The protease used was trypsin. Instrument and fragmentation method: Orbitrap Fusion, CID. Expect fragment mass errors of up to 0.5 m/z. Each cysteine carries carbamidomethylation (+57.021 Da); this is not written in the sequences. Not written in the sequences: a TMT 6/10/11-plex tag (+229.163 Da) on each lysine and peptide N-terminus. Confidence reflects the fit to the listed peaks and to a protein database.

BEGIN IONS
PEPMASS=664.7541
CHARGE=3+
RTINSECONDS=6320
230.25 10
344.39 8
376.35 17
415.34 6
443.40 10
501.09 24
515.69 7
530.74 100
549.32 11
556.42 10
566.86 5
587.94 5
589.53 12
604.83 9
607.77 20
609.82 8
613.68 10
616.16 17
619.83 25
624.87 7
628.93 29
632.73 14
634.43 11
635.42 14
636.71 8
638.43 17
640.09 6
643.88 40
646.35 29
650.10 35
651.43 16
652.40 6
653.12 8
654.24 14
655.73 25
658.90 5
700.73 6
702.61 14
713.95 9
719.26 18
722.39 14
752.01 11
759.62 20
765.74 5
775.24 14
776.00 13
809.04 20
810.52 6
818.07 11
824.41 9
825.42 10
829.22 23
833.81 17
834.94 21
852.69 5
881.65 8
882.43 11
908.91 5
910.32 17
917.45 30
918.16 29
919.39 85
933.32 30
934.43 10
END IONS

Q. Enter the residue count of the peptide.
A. Length: 11 residues.

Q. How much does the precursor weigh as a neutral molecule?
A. 1991.240 Da, which is the difference m/z − 1.00728 multiplied by 3.

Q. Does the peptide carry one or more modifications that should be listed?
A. No reportable modification.

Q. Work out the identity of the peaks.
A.
| m/z | ion |
|---|---|
| 376.35 | y_1 |
| 589.53 | y_3 |
| 530.74 | y_5(2+) |
| 587.94 | y_6(2+) |
| 719.26 | y_8(2+) |
| 825.42 | y_10(2+) |
| 344.39 | b_1 |
| 443.40 | b_2 |
| 556.42 | b_3 |
| 759.62 | b_9(2+) |
| 809.04 | b_10(2+) |
| 638.43 | b_4-17 |
| 415.34 | a_2 |
| 702.61 | y_4 or b_8(2+) |
| 658.90 | p-18(3+) |

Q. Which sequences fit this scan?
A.
1. NVLVYDKLNVK, probability 0.99

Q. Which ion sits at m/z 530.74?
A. It is y_5(2+) at m/z 530.74: the last 5 residues (KLNVK), charge 2+.

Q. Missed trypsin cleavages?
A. 1, namely after K7.